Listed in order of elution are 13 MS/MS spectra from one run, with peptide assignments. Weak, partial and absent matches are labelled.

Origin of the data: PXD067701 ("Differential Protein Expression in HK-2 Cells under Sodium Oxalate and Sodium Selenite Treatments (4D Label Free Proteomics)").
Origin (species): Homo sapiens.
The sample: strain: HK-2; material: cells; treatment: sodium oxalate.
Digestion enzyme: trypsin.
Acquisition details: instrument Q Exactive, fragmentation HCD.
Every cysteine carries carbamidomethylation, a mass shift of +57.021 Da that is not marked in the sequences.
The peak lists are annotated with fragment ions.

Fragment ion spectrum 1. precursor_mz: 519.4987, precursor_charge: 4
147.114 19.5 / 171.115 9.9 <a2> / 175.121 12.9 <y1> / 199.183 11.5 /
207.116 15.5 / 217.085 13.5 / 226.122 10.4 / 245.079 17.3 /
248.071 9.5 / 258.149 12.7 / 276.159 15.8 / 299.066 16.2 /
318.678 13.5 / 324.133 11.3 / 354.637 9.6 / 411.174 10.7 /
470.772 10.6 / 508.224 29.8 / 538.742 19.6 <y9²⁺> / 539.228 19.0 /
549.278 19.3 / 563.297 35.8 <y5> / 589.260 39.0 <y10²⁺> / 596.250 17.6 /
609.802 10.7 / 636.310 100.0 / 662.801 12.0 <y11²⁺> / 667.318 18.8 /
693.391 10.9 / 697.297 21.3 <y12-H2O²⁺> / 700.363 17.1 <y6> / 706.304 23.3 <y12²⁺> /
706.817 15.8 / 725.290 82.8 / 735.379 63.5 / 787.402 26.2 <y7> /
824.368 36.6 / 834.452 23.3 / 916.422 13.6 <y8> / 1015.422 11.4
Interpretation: TPQHTVSFTCESHGFSPR - probable, 90%
Backbone bonds with an ion: 9 of 17
Peptide ends: one end was not made by the enzyme

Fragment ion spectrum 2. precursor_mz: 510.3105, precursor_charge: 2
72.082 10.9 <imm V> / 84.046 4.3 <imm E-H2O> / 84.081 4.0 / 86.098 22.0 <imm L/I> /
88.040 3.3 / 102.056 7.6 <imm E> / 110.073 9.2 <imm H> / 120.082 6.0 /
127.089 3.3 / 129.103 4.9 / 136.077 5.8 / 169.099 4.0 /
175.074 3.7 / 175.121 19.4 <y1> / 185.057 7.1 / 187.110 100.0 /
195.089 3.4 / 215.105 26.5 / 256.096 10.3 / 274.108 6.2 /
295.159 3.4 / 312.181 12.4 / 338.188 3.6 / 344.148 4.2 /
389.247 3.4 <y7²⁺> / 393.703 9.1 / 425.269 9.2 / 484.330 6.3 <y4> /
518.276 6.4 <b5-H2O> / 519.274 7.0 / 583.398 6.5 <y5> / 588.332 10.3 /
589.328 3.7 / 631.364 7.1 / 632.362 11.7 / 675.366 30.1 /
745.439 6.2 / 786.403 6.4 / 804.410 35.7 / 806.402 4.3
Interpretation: IEGHVVIPR - possible, 60%; alternatively TLIRPTYR - unlikely, 10%
Different peptides fit this precursor.

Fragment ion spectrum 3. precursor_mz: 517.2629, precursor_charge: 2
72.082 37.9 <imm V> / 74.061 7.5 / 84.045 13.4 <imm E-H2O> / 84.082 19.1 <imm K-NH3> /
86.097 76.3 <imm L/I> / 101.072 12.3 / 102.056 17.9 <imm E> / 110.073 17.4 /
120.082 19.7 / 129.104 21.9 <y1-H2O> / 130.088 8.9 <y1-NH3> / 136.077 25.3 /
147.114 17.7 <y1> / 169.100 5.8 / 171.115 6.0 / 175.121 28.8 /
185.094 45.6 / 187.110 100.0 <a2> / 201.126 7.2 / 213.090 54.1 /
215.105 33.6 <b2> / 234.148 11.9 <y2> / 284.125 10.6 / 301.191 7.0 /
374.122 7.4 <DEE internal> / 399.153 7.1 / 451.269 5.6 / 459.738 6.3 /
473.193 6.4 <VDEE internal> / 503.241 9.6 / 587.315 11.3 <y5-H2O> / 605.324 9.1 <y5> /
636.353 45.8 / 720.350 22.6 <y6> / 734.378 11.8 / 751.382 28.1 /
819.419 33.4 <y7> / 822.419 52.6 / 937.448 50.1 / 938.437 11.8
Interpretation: DVVDEELSK - confident, 99%
Backbone bonds with an ion: 5 of 8
Peptide ends: one end was not made by the enzyme

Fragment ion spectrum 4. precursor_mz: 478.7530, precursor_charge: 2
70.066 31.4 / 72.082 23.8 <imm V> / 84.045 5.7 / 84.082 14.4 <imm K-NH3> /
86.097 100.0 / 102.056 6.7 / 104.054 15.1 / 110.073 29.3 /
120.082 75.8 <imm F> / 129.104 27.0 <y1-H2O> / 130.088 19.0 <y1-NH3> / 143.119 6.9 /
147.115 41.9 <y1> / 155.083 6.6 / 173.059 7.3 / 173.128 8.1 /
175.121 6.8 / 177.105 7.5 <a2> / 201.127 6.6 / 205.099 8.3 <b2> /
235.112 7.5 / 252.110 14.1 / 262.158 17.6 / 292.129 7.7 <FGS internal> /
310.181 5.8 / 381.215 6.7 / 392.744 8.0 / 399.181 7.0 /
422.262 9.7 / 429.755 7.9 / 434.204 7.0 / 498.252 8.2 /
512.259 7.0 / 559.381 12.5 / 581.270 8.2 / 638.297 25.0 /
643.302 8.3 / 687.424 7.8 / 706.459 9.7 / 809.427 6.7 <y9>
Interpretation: FGGFGSVTGK - possible, 40%

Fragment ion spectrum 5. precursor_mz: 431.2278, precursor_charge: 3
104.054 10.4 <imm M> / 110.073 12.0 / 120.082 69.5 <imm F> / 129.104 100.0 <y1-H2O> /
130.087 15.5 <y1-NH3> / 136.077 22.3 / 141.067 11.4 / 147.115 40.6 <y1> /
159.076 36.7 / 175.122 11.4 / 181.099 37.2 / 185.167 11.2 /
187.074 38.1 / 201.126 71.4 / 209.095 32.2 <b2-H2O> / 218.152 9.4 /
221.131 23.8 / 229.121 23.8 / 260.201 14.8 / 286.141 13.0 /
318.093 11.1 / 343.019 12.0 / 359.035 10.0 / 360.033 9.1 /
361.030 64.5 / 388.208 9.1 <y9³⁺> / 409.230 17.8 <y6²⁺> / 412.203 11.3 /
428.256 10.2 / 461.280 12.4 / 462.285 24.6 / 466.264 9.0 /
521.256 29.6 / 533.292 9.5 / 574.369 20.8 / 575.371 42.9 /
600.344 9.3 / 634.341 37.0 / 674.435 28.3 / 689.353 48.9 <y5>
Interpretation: EPTFKPWQMK - likely, 75%

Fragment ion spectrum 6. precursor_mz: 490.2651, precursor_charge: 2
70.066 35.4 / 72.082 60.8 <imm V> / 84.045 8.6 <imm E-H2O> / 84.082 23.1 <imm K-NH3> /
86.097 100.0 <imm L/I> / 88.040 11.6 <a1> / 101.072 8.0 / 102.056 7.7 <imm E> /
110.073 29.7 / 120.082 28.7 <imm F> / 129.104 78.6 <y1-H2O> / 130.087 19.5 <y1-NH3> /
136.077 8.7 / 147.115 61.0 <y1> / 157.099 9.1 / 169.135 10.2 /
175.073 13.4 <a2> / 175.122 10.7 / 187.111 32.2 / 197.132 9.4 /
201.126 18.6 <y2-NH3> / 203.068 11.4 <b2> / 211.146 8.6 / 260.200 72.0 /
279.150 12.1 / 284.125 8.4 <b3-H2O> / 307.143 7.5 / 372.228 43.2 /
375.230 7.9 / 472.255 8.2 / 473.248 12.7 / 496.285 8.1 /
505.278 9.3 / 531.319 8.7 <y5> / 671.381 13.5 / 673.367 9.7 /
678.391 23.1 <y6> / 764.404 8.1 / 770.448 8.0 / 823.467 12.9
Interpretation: DSVFLEAAK - confident, 98%
Backbone bonds with an ion: 4 of 8
Peptide ends: one end was not made by the enzyme

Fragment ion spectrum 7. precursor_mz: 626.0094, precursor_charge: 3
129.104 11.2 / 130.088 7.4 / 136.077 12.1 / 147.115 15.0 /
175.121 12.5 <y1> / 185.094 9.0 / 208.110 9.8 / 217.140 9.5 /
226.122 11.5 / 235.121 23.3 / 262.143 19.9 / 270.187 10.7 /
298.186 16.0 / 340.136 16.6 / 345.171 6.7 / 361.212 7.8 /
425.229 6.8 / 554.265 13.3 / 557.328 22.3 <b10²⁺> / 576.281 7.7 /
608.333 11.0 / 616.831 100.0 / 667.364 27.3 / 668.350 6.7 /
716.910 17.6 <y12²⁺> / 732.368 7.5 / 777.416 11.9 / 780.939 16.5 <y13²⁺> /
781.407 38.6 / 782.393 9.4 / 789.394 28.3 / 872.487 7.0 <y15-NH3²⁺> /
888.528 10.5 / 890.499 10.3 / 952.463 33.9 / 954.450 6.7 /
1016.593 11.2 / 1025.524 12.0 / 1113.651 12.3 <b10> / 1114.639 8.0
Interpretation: DTVQVSTLLRPPHCPR - probable, 90%
Backbone bonds with an ion: 4 of 15
Peptide ends: one end was not made by the enzyme

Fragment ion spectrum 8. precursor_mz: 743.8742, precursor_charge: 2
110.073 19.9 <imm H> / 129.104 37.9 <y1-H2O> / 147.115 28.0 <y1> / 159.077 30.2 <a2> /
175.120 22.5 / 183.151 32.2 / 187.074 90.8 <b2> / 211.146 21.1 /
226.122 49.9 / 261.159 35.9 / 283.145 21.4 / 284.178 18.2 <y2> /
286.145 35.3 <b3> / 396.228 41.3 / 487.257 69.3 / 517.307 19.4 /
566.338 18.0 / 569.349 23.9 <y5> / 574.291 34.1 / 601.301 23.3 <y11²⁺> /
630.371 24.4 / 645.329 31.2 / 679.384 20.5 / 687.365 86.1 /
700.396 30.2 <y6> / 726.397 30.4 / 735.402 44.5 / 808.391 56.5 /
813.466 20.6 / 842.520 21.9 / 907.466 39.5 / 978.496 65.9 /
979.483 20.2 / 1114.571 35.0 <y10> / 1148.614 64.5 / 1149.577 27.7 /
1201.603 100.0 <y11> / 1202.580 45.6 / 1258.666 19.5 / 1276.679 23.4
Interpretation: DAVSGDELMTLAHK - probable, 90%
Backbone bonds with an ion: 7 of 13
Peptide ends: one end was not made by the enzyme

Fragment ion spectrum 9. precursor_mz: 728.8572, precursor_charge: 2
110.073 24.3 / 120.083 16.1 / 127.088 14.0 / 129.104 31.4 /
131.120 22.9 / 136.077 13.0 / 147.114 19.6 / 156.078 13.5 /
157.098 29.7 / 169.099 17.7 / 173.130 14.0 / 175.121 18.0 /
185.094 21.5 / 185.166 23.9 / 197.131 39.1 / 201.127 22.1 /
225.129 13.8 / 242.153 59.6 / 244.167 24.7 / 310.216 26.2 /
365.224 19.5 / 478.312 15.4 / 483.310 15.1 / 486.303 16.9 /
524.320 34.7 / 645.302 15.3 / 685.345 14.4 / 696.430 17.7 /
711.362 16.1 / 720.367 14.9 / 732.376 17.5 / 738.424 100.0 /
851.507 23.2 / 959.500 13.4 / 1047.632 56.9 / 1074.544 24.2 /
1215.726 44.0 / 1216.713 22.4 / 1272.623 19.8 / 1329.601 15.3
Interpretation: not identified

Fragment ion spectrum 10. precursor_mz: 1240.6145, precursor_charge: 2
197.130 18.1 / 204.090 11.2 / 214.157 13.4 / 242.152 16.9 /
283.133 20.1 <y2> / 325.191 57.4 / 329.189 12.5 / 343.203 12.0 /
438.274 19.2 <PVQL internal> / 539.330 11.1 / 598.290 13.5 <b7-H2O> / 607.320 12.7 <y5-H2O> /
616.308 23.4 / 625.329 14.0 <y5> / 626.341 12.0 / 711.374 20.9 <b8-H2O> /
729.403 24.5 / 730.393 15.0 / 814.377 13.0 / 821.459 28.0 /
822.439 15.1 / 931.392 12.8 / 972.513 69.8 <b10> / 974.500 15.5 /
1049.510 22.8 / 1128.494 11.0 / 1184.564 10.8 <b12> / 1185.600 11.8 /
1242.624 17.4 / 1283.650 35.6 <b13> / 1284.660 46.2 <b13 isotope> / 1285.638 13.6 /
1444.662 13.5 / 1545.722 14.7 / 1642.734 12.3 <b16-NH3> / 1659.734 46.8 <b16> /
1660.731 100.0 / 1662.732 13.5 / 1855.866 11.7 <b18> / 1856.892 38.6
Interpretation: GAVTSEALKDPDVCTDPVQLTTY - probable, 90%
Backbone bonds with an ion: 6 of 22
Peptide ends: one end was not made by the enzyme

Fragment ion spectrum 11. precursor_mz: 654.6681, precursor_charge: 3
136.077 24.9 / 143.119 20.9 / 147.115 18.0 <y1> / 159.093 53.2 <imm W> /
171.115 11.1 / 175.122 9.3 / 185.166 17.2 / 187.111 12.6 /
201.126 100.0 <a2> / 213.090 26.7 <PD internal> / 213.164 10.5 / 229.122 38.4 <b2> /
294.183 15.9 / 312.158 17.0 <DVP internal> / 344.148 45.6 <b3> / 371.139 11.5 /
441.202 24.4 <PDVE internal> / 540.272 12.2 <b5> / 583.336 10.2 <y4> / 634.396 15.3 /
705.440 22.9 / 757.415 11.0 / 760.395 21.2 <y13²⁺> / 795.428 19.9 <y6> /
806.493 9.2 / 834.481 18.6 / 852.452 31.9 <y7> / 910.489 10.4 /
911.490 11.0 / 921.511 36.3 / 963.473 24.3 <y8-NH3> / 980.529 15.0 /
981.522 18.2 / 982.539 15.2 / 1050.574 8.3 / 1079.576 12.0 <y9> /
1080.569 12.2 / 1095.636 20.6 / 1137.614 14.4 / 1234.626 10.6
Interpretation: DIDVPDVEVQGPDWHLK - confident, 99%
Backbone bonds with an ion: 9 of 16
Peptide ends: one end was not made by the enzyme

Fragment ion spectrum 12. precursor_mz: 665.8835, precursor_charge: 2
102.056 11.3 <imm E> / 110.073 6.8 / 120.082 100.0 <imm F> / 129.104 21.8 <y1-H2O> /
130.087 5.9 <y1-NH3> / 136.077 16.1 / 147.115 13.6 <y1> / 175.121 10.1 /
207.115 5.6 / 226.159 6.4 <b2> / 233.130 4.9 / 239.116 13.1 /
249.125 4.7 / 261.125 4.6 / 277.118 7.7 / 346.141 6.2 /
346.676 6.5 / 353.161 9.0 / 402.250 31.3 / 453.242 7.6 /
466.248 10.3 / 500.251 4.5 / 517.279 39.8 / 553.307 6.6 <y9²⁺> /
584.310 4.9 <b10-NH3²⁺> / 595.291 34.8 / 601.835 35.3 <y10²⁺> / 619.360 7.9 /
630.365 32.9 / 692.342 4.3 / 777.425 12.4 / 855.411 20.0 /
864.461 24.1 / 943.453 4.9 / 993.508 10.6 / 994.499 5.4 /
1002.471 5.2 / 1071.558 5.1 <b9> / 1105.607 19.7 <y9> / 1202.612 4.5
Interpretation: KPPFELPDFIK - likely, 75%

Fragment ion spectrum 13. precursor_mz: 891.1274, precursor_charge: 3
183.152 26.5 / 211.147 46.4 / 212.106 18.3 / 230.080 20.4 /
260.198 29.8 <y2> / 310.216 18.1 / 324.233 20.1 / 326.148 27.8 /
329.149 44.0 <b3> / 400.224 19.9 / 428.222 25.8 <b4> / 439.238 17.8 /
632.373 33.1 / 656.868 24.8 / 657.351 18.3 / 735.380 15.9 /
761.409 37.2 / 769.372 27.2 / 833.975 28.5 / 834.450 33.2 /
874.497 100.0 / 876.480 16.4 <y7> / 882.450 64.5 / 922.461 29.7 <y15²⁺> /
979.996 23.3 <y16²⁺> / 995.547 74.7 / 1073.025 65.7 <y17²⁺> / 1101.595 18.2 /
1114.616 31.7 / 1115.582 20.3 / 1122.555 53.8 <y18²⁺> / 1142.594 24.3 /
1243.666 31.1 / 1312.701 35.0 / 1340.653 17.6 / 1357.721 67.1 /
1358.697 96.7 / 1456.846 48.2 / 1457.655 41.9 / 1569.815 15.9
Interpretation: VN[+0.9840]NVVWDLDRPLEEDCTLELLK - likely, 65%; alternatively VNN[+0.9840]VVWDLDRPLEEDCTLELLK - unlikely, 25%
These differ only in where the modification sits.